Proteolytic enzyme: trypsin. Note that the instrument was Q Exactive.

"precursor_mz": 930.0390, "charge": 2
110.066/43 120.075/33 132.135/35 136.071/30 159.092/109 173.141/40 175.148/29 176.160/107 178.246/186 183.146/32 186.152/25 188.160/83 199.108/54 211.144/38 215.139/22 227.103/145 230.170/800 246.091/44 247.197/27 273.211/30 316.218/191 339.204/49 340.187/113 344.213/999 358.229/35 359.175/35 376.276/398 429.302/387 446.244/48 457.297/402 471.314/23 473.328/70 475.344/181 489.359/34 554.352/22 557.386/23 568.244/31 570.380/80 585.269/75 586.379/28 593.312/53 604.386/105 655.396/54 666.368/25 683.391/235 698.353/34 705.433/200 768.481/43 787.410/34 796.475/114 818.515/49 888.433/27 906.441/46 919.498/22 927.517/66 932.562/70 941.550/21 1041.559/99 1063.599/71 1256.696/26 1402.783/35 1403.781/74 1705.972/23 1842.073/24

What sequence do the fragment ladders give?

The precursor appears at m/z 930.0390 with charge 2+; its neutral mass is 1858.063 Da.

y fragments, read from the C-terminus, starting with one water and one proton (19.018):
y1 376.276: +357.258 = K(+229.16)
y2 475.344: +99.068 = V
y3 604.386: +129.042 = E
y4 705.433: +101.047 = T
y5 818.515: +113.082 = L/I
y6 932.562: +114.047 = N
y7 1063.599: +131.037 = M
y? 1402.783: +339.184 = a gap, left open
Final y -> MH+: 456.29 = a gap (could be A + R, or L/I + N, or Q + V, after taking off the terminal +229.16, in either order)

b series, N-terminal end first, starting from the mass of a proton (1.007):
b1 344.213: +343.206 = N with the terminal +229.16
b2 457.297: +113.084 = L/I
b3 554.352: +97.055 = P
b4 683.391: +129.039 = E
b5 796.475: +113.084 = L/I
b6 927.517: +131.042 = M
b7 1041.559: +114.042 = N

With a calculated mass of 1858.064 Da, [TMT6plex]-NLPEIMNITEVK[TMT6plex] is the matched peptide. Caveat: nothing in these steps tells L from I.

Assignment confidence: confident
Fragment ions:
344.213: b1
230.170: tag ion
457.297: b2
376.276: y1
429.302: a2
683.391: b4
705.433: y4
316.218: a1
475.344: y2
227.103: int. PE
796.475: b5
340.187: int. LPE
604.386: y3
1041.559: b7
585.269: int. PEIMN
1063.599: y7
932.562: y6
927.517: b6
199.108: int. PE-CO
655.396: a4
818.515: y5
246.091: int. MN
768.481: a5
211.144: int. LP
1402.783: y10
359.175: int. IMN
698.353: int. PEIMNI
586.379: y3-H2O
666.368: b4-NH3
554.352: b3
215.139: int. IT